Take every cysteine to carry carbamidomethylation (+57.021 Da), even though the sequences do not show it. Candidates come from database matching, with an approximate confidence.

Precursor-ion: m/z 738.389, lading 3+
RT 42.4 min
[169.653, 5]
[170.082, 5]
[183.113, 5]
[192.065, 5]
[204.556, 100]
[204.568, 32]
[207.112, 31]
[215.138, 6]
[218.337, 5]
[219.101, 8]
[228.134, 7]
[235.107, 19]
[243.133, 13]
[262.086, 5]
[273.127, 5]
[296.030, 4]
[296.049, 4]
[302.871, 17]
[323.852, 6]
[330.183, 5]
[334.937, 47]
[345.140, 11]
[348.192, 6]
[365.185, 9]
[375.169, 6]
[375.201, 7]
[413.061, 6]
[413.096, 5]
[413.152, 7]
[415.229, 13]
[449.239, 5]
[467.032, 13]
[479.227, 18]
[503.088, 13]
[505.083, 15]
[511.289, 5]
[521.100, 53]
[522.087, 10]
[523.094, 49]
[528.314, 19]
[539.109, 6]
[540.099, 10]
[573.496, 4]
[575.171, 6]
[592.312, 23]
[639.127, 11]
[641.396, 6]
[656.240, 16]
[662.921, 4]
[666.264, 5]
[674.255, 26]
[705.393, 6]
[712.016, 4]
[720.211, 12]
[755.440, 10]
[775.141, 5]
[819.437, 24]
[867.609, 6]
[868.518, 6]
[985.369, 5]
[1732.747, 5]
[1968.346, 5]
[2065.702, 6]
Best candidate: SFLTQDLSLEFLNLINM(ox)AK [strong, 90%]
PTMs: oxidation on M17 | Matched intensity: 25% | Bonds covered: 8 of 18 | Protein: Coiled-coil domain-containing protein 141 (Ccdc141, E9Q8Q6) | Position in protein: 617-635 | Protein's organism: Mus musculus | Measured neutral mass: 2212.145 Da | Order not shown by the fragments: S1-F2, Q5-L12, M17-K19
Peak annotations: 365.19: y3, 479.23: y4, 592.31: y5, 705.39: y6, 819.44: y7, 235.11: b2, 348.19: b3, 449.24: b4, 415.23: y4-64, 528.31: y5-64, 641.40: y6-64, 755.44: y7-64, 868.52: y8-64, 330.18: b3-18, 207.11: a2

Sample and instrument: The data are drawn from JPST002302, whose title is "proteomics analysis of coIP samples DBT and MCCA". Taxon: Mus musculus. Recorded for this sample: genotype: wild type; treatment: IgG control pull-down. Protease used: trypsin. Instrument = Q Exactive; fragmentation = HCD.